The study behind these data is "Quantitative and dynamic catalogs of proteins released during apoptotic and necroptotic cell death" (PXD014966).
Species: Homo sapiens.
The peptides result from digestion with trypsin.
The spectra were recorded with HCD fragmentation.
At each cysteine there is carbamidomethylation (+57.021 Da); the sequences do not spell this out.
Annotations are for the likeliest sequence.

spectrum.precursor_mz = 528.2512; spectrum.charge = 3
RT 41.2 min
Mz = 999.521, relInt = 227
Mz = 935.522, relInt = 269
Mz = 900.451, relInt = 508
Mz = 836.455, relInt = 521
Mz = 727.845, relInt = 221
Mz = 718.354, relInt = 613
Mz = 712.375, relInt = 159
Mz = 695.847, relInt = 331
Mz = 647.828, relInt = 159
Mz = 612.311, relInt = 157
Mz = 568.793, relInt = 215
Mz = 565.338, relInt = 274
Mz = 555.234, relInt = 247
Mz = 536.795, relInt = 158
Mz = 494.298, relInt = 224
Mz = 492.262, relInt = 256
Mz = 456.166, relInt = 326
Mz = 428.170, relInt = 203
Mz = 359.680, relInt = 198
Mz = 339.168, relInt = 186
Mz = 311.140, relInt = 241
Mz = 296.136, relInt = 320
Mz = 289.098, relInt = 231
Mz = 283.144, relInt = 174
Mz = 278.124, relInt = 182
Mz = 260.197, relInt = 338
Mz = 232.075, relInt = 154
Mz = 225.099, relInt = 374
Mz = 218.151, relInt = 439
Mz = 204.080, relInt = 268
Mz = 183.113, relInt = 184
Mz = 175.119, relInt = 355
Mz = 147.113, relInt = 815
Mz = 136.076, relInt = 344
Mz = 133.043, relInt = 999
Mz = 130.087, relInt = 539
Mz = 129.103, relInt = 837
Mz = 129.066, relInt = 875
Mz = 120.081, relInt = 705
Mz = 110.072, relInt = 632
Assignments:
m/z 147.11: y1
m/z 260.20: y2
m/z 494.30: y4
m/z 565.34: y5
m/z 712.38: y6
m/z 900.45: y8
m/z 999.52: y9
m/z 568.79: y10(2+)
m/z 612.31: y11(2+)
m/z 647.83: y12(2+)
m/z 727.85: y13(2+)
m/z 129.07: b2
m/z 289.10: b3
m/z 129.10: y1-H2O
m/z 130.09: y1-NH3
m/z 836.46: y8-CH4SO
m/z 935.52: y9-CH4SO
m/z 536.80: y10-CH4SO(2+)
m/z 695.85: y13-CH4SO(2+)
m/z 204.08: internal-AC-CO
m/z 225.10: internal-SH
m/z 232.08: internal-AC
m/z 278.12: internal-ASH-H2O
m/z 296.14: internal-ASH
m/z 456.17: internal-CASH
m/z 110.07: Imm-H
m/z 120.08: Imm-F
m/z 133.04: Imm-C(cam)
Candidate peptides:
* GACASHVSTM[Oxidation]ASFLK - firm, 99%
Modifications: oxidation on M10 | Elemental formula: C66H107N19O22S2 | Precursor error: +2.4 ppm | Explained intensity: 76% | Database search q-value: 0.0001 | Source protein: Drebrin-like protein (DBNL, Q9UJU6) | Location: 95-109 | Protein's organism: Homo sapiens | Neutral mass: 1581.732 Da